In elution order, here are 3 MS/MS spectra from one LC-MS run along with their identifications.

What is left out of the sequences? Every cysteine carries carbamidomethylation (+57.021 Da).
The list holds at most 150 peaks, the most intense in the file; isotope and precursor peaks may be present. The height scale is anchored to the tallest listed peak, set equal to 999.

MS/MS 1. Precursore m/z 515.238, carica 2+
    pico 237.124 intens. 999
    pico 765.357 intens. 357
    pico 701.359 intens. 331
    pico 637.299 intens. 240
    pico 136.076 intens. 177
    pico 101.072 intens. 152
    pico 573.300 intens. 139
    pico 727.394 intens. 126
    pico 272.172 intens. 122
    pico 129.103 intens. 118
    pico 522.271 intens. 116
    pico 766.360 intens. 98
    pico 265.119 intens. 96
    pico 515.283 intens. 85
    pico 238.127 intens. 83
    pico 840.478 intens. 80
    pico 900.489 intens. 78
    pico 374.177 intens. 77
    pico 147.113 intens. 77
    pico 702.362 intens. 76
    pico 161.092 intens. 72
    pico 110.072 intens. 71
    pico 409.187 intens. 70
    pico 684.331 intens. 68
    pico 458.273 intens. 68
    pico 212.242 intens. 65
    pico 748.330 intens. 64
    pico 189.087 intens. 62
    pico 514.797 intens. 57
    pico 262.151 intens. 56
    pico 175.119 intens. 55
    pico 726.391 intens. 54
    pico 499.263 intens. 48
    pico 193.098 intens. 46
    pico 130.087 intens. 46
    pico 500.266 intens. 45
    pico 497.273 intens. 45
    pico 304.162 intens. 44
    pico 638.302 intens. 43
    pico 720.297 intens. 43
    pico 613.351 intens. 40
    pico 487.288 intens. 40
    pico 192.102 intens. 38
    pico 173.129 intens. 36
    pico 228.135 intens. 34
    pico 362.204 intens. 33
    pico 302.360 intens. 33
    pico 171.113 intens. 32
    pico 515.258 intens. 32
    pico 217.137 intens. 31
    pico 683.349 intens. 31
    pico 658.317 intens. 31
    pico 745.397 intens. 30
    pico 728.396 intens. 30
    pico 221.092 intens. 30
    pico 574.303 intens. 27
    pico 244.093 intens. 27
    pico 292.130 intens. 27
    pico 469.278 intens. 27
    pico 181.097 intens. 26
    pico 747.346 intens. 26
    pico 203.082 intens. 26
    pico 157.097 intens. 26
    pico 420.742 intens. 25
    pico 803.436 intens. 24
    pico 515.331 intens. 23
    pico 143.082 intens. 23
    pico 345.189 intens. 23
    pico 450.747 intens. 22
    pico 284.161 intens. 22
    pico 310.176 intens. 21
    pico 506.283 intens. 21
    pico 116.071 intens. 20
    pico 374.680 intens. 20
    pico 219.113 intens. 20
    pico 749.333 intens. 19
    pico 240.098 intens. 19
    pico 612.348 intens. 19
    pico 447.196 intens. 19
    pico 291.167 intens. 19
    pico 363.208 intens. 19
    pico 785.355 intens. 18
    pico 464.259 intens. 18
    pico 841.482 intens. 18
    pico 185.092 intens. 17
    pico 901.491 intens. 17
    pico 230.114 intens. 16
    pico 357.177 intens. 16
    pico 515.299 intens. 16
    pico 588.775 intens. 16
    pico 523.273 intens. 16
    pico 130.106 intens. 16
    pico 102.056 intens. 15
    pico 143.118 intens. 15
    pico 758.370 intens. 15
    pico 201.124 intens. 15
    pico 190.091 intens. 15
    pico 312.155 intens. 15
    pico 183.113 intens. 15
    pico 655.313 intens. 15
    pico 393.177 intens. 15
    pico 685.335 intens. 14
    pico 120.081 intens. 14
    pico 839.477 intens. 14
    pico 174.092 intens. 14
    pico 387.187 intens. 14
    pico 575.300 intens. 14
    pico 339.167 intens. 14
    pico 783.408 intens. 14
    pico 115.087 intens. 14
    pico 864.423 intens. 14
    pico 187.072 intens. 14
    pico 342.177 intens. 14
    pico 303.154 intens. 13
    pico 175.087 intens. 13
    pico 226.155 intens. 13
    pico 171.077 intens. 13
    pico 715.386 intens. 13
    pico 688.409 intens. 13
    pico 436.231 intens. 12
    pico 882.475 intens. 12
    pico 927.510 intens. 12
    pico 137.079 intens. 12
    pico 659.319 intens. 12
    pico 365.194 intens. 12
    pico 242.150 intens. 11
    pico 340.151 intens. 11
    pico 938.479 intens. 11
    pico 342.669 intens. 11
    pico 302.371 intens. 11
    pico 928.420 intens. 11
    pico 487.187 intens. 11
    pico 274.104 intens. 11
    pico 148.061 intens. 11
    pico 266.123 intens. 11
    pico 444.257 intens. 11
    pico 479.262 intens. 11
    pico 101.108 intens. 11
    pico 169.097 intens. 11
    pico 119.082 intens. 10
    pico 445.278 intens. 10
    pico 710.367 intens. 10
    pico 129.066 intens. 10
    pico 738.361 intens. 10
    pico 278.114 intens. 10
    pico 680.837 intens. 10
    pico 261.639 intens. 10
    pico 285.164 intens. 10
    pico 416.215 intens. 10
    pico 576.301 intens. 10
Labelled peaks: y(1) = 175.119, y(2) = 262.151, y(3) = 409.187, y(4) = 522.271, y(4)++ = 261.639, y(5) = 637.299, y(6) = 765.357, y(7) = 928.420, b(2) = 265.119, b(3) = 393.177, y(3)-CH4SO = 345.189, y(4)-CH4SO = 458.273, y(5)-CH4SO = 573.300, y(6)-CH4SO = 701.359, y(6)-H2O = 747.346, y(6)-NH3 = 748.330, y(6)-H2O++ = 374.177, y(7)-CH4SO = 864.423, a(2) = 237.124, QD internal = 244.093, YQ internal = 292.130, QDI internal = 357.177, immonium Q = 101.072, immonium Y = 136.076, immonium Y 13C = 137.079, a(2) 13C = 238.127, b(2) 13C = 266.123, y(6)-H2O++ 13C = 374.680, y(4) 13C = 523.273, y(5)-CH4SO 13C = 574.303, y(5) 13C = 638.302, y(6)-CH4SO 13C = 702.362, y(6)-NH3 13C = 749.333, y(6) 13C = 766.360
Interpretation: TYQDIM[Oxidation]SR, 99%
Modifications: oxidation on M6; Calculated monoisotopic mass: 1028.4597 Da; Intensity explained: 53%; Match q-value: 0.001; Precursor neutral mass: 1028.461 Da; Order taken from the database: none

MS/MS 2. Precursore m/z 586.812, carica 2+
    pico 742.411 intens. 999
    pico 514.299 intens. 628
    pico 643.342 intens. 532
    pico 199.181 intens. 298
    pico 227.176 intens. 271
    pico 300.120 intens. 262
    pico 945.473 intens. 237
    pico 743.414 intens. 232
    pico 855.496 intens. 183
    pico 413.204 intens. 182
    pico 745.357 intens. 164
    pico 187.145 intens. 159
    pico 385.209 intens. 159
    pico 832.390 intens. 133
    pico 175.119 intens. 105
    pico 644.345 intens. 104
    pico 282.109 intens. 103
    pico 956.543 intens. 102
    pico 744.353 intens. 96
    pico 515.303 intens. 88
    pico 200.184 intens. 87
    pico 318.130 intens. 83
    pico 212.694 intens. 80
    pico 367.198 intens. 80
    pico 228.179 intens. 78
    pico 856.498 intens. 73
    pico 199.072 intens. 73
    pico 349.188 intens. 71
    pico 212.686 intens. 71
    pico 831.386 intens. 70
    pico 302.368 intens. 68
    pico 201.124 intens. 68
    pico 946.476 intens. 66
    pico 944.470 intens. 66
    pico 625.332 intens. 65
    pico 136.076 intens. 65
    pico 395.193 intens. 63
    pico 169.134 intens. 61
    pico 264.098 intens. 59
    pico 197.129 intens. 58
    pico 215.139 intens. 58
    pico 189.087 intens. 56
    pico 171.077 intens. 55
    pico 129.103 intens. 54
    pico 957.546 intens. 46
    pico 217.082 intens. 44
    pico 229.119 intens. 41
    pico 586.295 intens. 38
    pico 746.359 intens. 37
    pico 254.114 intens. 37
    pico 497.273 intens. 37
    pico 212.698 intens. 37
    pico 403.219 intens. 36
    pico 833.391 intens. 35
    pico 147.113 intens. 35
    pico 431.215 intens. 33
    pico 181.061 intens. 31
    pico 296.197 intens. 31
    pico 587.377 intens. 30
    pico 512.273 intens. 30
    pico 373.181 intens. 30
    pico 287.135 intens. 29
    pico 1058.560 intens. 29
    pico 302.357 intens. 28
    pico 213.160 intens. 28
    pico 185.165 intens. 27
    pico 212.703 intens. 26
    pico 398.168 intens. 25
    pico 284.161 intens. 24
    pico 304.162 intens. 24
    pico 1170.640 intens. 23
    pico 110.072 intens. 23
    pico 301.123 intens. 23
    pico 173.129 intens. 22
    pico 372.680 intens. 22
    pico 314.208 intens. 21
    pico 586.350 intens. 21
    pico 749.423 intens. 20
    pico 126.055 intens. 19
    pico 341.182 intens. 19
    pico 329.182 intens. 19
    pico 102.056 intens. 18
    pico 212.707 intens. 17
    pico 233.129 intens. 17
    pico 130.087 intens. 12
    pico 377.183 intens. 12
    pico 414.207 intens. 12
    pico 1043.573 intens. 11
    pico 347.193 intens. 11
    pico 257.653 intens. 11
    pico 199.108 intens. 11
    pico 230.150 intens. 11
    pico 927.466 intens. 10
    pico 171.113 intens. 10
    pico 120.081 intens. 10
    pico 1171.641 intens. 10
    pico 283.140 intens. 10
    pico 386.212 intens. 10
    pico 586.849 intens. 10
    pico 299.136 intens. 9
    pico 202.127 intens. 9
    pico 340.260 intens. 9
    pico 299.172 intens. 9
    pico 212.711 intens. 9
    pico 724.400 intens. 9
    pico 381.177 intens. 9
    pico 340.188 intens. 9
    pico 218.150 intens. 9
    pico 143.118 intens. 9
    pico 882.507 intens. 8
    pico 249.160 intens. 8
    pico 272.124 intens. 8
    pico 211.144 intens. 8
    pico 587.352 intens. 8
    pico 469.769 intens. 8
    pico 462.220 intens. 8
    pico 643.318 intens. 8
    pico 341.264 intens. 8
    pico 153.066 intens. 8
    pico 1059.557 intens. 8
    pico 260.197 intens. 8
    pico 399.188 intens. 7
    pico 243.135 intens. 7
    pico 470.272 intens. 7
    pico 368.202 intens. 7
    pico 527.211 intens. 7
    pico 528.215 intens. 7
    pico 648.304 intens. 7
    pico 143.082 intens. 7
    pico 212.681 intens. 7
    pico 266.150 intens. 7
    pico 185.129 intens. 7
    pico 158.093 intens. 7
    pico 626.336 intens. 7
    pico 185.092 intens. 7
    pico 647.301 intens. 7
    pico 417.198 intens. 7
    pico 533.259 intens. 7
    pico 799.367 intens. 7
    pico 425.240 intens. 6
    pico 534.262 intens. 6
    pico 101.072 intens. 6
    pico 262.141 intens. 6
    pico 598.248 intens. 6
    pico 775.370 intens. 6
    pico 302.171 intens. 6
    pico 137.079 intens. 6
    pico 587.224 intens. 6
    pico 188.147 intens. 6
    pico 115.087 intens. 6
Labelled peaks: y(1) = 175.119, y(2) = 304.162, y(4) = 514.299, y(5) = 643.342, y(6) = 742.411, y(7) = 855.496, y(8) = 956.543, y(9) = 1043.573, b(2) = 217.082, b(3) = 318.130, b(4) = 431.215, y(1)-NH3 = 158.093, y(2)-NH3 = 287.135, y(4)-NH3 = 497.273, y(5)-H2O = 625.332, y(6)-H2O = 724.400, y(8)-H2O++ = 469.769, b(2)-H2O = 199.072, b(3)-H2O = 300.120, b(4)-H2O = 413.204, b(5)-H2O = 512.273, a(1) = 102.056, a(2) = 189.087, a(4) = 403.219, IV-CO internal = 185.165, TI-CO internal = 187.145, TI-H2O internal = 197.129, VE-CO internal = 201.124, PI internal = 211.144, IV internal = 213.160, TI internal = 215.139, VE internal = 229.119, IE internal = 243.135, STI-H2O internal = 284.161, TIV-H2O internal = 296.197, STI internal = 302.171, TIV internal = 314.208, EPI internal = 340.188, TI-CO internal 13C = 188.147, VE-CO internal 13C = 202.127, b(3)-H2O 13C = 301.123, b(4)-H2O 13C = 414.207, y(8)-H2O++ 13C = 470.272, y(4) 13C = 515.303, y(5)-H2O 13C = 626.336, y(5) 13C = 644.345, y(6) 13C = 743.414, y(7) 13C = 856.498, y(8) 13C = 957.546
Interpretation: ESTIVEPIER, 99%
Modifications: none; Calculated monoisotopic mass: 1171.6085 Da; Intensity explained: 56%; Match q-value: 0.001; Precursor neutral mass: 1171.609 Da; Order taken from the database: P7-I8
Looks chimeric with: ILLSPNADEAK [z=2] - y(1) = 147.113, y(2) = 218.150, b(2) = 227.176, b(3) = 340.260, y(3) = 347.193, y(4) = 462.220, y(5) = 533.259, y(6) = 647.301, y(7) = 744.353, y(8) = 831.386, y(9) = 944.470

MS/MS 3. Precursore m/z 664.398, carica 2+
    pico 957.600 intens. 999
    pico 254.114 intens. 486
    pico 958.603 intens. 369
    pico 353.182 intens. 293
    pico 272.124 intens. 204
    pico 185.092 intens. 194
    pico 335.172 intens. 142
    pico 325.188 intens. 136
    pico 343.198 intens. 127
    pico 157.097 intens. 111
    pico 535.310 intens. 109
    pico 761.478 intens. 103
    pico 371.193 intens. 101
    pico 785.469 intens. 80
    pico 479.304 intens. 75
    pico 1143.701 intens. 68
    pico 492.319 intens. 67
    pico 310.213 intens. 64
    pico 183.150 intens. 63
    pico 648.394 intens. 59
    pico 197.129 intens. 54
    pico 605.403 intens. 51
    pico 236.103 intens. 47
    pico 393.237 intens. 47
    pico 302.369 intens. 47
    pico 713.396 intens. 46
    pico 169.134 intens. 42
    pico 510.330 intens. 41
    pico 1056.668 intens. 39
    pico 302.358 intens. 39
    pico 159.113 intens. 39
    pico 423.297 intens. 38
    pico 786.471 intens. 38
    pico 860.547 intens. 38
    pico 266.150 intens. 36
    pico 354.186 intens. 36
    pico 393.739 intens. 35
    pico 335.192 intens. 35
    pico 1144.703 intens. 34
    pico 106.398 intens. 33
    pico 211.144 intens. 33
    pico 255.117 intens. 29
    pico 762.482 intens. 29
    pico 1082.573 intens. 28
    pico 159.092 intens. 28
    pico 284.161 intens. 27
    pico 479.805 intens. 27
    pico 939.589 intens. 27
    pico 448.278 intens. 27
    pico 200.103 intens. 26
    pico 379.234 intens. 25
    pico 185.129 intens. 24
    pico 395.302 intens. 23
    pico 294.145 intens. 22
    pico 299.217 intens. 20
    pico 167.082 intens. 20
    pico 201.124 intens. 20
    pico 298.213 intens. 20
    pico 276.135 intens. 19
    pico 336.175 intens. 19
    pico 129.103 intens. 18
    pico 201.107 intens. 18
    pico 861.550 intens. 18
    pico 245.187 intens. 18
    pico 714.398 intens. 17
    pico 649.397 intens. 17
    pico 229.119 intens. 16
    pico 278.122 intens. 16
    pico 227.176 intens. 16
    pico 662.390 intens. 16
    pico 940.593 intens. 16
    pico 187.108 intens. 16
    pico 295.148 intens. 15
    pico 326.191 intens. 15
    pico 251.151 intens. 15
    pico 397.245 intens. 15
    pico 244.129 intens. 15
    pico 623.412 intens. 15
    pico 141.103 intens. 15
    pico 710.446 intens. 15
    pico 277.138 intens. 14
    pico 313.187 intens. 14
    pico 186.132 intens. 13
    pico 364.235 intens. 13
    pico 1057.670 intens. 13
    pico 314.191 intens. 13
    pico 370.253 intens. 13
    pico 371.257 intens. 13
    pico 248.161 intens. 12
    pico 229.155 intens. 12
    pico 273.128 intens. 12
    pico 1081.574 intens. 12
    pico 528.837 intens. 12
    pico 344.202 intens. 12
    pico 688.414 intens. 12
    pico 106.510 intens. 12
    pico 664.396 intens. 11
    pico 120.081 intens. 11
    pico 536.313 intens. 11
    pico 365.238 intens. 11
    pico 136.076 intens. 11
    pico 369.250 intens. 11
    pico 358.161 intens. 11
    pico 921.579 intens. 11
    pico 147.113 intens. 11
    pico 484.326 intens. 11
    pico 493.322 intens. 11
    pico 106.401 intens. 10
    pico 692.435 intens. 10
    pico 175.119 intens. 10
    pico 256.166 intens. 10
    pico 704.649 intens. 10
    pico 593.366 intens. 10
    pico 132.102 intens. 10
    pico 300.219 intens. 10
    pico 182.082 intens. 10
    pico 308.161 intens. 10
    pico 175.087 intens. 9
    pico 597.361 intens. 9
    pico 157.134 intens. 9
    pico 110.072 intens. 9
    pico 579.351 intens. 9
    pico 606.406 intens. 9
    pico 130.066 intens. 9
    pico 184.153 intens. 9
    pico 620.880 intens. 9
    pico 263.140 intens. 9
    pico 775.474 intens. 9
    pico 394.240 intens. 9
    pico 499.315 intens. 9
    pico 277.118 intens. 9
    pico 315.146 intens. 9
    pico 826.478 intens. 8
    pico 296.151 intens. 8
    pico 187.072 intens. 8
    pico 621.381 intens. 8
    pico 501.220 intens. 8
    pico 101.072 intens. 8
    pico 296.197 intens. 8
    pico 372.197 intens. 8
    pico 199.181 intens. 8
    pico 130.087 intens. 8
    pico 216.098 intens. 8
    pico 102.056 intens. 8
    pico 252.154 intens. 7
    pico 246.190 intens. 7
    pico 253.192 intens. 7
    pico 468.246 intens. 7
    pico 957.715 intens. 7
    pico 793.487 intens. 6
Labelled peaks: y(1) = 147.113, y(2) = 248.161, y(3) = 335.192, y(4) = 448.278, y(5) = 535.310, y(6) = 648.394, y(7) = 761.478, y(8) = 860.547, y(9) = 957.600, y(9)++ = 479.304, y(10) = 1056.668, y(10)++ = 528.837, y(11) = 1143.701, y(12)++ = 620.880, b(2) = 185.092, b(3) = 272.124, b(4) = 371.193, b(5) = 468.246, b(8) = 793.487, y(1)-H2O = 129.103, y(1)-NH3 = 130.087, y(9)-H2O = 939.589, b(2)-H2O = 167.082, b(3)-H2O = 254.114, b(4)-H2O = 353.182, b(7)-H2O = 662.390, b(8)-H2O = 775.474, a(2) = 157.097, a(3) = 244.129, a(4) = 343.198, p++ = 664.396, SV-CO internal = 159.113, VP-CO internal = 169.134, SV internal = 187.108, VP internal = 197.129, LI-CO internal = 199.181, IS internal = 201.124, LI internal = 227.176, PSV-H2O internal = 266.150, PSV internal = 284.161, VPV internal = 296.197, PVL internal = 310.213, PVLI internal = 423.297, PVLIS internal = 510.330, PSVPVL internal = 593.366, PVLISI internal = 623.412, b(3)-H2O 13C = 255.117, b(3) 13C = 273.128, a(4) 13C = 344.202, b(4)-H2O 13C = 354.186, b(4) 13C = 372.197, y(9)++ 13C = 479.805, y(5) 13C = 536.313, y(12)++ 13C = 621.381, y(6) 13C = 649.397, y(7) 13C = 762.482, y(8) 13C = 861.550, y(9)-H2O 13C = 940.593, y(9) 13C = 958.603, y(10) 13C = 1057.670, y(11) 13C = 1144.703
Interpretation: SPSVPVLISISTK, 99%
Modifications: none; Calculated monoisotopic mass: 1326.7759 Da; Intensity explained: 70%; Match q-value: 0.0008; Precursor neutral mass: 1326.781 Da; Order taken from the database: none

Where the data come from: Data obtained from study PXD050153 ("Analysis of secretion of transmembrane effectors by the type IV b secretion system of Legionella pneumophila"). Sampled organism(s): Legionella pneumophila. Proteins were proteolysed with trypsin. Peptides were fragmented with HCD and the spectra were recorded on Q Exactive.